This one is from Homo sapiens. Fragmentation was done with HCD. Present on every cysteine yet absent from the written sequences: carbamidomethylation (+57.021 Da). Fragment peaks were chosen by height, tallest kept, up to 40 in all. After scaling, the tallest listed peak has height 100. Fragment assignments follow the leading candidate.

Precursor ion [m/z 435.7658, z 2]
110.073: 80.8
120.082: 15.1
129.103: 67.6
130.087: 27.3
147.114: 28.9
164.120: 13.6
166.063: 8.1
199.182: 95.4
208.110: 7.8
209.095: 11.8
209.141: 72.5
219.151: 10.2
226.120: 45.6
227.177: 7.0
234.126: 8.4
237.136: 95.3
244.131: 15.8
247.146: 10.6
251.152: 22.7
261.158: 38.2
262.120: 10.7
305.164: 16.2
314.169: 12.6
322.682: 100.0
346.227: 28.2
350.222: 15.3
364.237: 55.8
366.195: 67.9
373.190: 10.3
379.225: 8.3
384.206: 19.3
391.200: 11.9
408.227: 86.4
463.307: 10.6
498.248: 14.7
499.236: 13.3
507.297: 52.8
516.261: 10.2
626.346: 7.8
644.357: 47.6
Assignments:
147.114 → y1 +K
261.158 → y2 +N
408.227 → y3 +F
507.297 → y4 +V
644.357 → y5 +H
322.682 → y5++
379.225 → y6++ +I
227.177 → b2 +LI
364.237 → b3 +H
463.307 → b4 +V
129.103 → y1-H2O
130.087 → y1-NH3
244.131 → y2-NH3
391.200 → y3-NH3
314.169 → y5-NH3++
346.227 → b3-H2O
199.182 → a2
209.141 → internal HV-CO
219.151 → internal VF-CO
234.126 → internal FN-CO
237.136 → internal HV
247.146 → internal VF
251.152 → internal IH
262.120 → internal FN
350.222 → internal IHV
384.206 → internal HVF
498.248 → internal HVFN
110.073 → Imm-H
120.082 → Imm-F
Rank 1: LIHVFNK
Estimated confidence: confident
Molecular formula: C42H67N11O9
Calculated mass: 869.5123 Da
Precursor error: +5.4 ppm
Taxon: Homo sapiens
Precursor neutral mass: 869.517 Da
Residues whose order the peaks leave open: none